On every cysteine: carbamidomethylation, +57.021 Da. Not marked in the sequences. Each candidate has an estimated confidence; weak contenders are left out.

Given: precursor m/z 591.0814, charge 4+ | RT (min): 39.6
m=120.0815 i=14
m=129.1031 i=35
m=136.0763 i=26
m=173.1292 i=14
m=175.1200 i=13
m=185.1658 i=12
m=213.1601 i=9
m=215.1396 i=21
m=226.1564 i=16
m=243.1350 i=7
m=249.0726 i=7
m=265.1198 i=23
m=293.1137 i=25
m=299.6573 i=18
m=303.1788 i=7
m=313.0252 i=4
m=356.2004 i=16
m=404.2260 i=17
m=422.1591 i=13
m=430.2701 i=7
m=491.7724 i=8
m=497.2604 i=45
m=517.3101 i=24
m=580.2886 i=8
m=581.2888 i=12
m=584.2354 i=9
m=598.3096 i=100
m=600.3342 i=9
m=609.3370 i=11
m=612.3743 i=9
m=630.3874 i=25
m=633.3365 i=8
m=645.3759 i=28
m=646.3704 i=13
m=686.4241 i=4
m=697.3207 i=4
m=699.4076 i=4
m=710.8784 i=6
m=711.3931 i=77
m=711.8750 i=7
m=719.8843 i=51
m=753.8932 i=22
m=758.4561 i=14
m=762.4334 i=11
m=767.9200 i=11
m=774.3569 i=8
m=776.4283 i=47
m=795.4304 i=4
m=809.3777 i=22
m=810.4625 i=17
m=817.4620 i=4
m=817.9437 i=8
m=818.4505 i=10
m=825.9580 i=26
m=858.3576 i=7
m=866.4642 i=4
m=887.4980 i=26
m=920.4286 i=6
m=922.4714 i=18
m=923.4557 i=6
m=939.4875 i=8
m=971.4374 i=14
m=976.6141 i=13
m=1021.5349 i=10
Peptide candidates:
1. KTSISIPKPGQDGEIVITGQHR | 90%
PTMs: none
Chemical formula: C102H173N31O33
Monoisotopic mass: 2360.2812 Da
Explained intensity: 54%
Backbone bonds with an ion: 10 of 21
Taxon: Homo sapiens
Observed mass: 2360.296 Da
Residues whose order the peaks leave open: K1-I4, S5-I6, P9-E14, G19-H21
Explained peaks: y1+ at 175.1200, IV-CO internal at 185.1658, IV internal at 213.1601, IT internal at 215.1396, PK internal at 226.1564, EI internal at 243.1350, y5++ at 299.6573, y6++ at 356.2004, b4+ at 430.2701, y4+ at 497.2604, PGQDGE internal at 584.2354, y5+ at 598.3096, b6-H2O+ at 612.3743, b6+ at 630.3874, b14-H2O++ at 710.8784, y6+ at 711.3931, b14++ at 719.8843, y14++ at 753.8932, b15-NH3++ at 767.9200, b15++ at 776.4283, y7+ at 810.4625, y15++ at 817.9437, y15++ M+1 at 818.4505, b16++ at 825.9580, y16++ at 866.4642

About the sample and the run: Derived from Homo sapiens. The peptide ions were fragmented by HCD.